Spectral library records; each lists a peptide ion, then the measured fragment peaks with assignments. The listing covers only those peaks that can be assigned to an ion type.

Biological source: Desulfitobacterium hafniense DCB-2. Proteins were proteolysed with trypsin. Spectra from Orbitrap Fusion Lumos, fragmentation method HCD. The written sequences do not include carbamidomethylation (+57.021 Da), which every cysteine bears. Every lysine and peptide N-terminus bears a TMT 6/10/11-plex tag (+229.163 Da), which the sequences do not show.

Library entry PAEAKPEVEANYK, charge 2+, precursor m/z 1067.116
227.103 3 int(PE)
230.171 100 intact tag
370.266 6 a2
376.278 12 y1
398.262 12 b2
499.309 9 a3
527.305 27 b3
539.341 11 y2
570.348 3 a4
591.352 4 b7^2+
598.342 17 b4
653.384 9 y3
705.411 4 b9^2+
724.421 10 y4
797.950 4 b11^2+
853.465 10 y5
927.606 26 a5
952.533 9 y6
955.601 39 b5
1058.602 4 precursor-17^2+
1153.708 5 a7
1160.627 4 y8-18
1161.606 5 y8-17
1178.628 45 y8
1181.697 12 b7
1252.770 4 a8
1280.766 5 b8
1409.808 7 b9
1594.884 4 b11
1606.926 3 y10
Match confidence: 0.99